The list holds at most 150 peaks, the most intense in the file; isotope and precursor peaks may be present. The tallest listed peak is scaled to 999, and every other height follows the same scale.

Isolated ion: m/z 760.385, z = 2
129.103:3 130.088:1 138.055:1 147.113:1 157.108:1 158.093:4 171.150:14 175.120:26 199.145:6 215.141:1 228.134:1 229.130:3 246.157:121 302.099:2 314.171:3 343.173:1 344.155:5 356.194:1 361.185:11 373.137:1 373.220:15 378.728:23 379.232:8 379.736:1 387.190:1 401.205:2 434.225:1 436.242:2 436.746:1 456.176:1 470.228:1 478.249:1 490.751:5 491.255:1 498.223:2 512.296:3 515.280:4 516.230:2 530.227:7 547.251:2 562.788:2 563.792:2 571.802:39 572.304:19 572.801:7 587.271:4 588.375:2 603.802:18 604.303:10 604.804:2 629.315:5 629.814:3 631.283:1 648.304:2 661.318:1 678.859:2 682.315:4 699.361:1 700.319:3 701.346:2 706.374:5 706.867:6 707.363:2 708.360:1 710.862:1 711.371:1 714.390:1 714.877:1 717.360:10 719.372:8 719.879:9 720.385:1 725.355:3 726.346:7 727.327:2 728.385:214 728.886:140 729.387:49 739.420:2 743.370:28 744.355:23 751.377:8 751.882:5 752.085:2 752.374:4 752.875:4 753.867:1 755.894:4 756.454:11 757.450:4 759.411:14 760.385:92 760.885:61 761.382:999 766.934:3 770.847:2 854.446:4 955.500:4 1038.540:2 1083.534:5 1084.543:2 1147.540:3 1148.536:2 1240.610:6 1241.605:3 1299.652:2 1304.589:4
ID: VVDSM[+15.9949]TDNLRPTR
Conf.: high, 90%
Mods: oxidation on M5
Molecular formula: C61H106N20O23S
Calculated mass: 1518.7460 Da
Explained intensity: 38%
Bond coverage: 8 of 12
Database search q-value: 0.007
Peak assignments: 157.108 (y1-H2O) | 158.093 (y1-NH3) | 171.150 (a2) | 175.120 (y1) | 199.145 (b2) | 314.171 (b3) | 356.194 (y3-NH3) | 373.220 (y3) | 378.728 (y6^2) | 379.232 (y6^2 13C) | 379.736 (y6^2 13C2) | 401.205 (b4) | 436.242 (y7^2) | 436.746 (y7^2 13C) | 478.249 (y8-NH3^2) | 512.296 (y4-NH3) | 530.227 (b5-H2O) | 571.802 (y10-CH4SO^2) | 572.304 (y10-CH4SO^2 13C) | 572.801 (y10-CH4SO^2 13C2) | 603.802 (y10^2) | 604.303 (y10^2 13C) | 604.804 (y10^2 13C2) | 629.315 (y11-CH4SO^2) | 629.814 (y11-CH4SO^2 13C) | 631.283 (b6-H2O) | 661.318 (y11^2) | 700.319 (b7-CH4SO) | 710.862 (y12^2) | 728.385 (precursor-CH4SO^2) | 728.886 (precursor-CH4SO^2 13C) | 729.387 (precursor-CH4SO^2 13C2) | 739.420 (y6-NH3) | 751.377 (precursor-H2O^2) | 751.882 (precursor-H2O^2 13C) | 756.454 (y6) | 760.385 (precursor^2) | 760.885 (precursor^2 13C) | 854.446 (y7-NH3) | 955.500 (y8-NH3) | 1147.540 (b10) | 1148.536 (b10 13C) | 1304.589 (y11-NH3)

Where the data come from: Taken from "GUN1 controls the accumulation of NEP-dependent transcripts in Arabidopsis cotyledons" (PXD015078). The sample was taken from Arabidopsis thaliana. Recorded for this sample: strain: Col-0; genotype: wild type; material: seedlings (cotyledons); treatment: none (no lincomycin); time: 6 days after sowing; extract: soluble protein fraction. Proteins were subjected to digestion with trypsin. The instrument in this experiment was Q Exactive.